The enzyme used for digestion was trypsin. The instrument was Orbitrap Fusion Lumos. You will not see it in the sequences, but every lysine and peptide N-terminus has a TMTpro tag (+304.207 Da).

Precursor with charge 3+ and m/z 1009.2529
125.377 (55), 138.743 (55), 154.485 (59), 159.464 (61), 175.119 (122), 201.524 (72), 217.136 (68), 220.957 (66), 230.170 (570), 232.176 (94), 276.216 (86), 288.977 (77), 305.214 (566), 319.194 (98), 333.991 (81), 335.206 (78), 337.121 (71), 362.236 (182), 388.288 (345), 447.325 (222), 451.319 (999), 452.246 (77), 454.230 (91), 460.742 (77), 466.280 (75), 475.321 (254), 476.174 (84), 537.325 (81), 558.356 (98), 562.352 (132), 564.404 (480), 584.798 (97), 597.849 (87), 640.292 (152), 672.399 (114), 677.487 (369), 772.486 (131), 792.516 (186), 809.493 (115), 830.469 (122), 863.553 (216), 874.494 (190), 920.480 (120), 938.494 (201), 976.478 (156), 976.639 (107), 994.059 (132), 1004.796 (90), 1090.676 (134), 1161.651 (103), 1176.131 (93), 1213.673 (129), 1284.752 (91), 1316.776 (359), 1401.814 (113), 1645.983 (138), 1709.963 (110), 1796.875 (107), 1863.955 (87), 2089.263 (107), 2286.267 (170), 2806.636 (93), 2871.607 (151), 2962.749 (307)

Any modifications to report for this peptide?
Yes, this peptide carries oxidation on M3.

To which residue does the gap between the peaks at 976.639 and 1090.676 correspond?
The two peaks differ by 114.037; this matches asparagine (N), residue mass 114.043.

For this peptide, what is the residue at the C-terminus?
Lysine, K.

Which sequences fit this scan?
GIM(ox)NTTPLEKPENLADILK - high, 99%

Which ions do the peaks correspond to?
305.21 → whole tag
362.24 → b1
447.33 → a2
451.32 → y1
454.23 → int(PENL)
475.32 → b2
537.33 → y7-NH3 2+
558.36 → b3-CH4SO
564.40 → y2
640.29 → int(PENLAD)
672.40 → b4-CH4SO
677.49 → y3
772.49 → int(PLEK)
792.52 → y4
863.55 → y5
874.49 → b6-CH4SO
920.48 → b6-H2O
938.49 → b6
976.64 → y6
1090.68 → y7
1213.67 → b9-CH4SO
1316.78 → y9
1645.98 → b10-CH4SO
1709.96 → b10

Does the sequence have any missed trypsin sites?
No missed cleavages.

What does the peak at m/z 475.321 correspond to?
The ion observed at m/z 475.321 is b2. It represents the first 2 residues (GI), charge 1+.